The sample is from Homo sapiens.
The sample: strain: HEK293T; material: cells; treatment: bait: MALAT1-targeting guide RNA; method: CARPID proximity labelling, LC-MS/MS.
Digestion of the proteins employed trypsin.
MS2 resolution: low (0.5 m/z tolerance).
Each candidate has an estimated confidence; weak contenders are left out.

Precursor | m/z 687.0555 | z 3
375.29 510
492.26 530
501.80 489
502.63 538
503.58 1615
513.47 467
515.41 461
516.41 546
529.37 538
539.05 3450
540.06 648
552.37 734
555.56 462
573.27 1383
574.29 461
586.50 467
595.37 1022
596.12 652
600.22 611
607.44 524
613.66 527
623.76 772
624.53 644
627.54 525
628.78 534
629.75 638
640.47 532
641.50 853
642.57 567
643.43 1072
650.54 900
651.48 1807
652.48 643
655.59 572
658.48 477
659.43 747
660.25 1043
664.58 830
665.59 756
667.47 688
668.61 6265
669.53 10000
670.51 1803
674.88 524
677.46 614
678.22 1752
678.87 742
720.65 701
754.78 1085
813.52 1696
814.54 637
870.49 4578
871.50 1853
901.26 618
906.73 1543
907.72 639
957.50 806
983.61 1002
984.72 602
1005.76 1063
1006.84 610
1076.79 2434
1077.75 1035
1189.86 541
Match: PIGLILLGEVALGNM[Oxidation]YELK
Match confidence: very strong, 99%
Modifications: oxidation on M15; Calculated monoisotopic mass: 2058.1435 Da; Matched intensity: 38%; Bonds covered: 9 of 18; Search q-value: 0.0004; Source protein: Poly [ADP-ribose] polymerase 1 (PARP1, P09874)
Fragment annotation: 503.58 [b10^2] | 539.05 [b11^2] | 552.37 [y4] | 586.50 [b12-H2O^2] | 595.37 [b12^2] | 607.44 [b6] | 720.65 [b7] | 754.78 [b15^2] | 813.52 [y6] | 814.54 [y6 M+1] | 870.49 [y7] | 871.50 [y7 M+1] | 906.73 [b9] | 907.72 [b9 M+1] | 957.50 [b18^2] | 983.61 [y8] | 984.72 [y8 M+1] | 1005.76 [b10] | 1006.84 [b10 M+1] | 1076.79 [b11] | 1077.75 [b11 M+1] | 1189.86 [b12]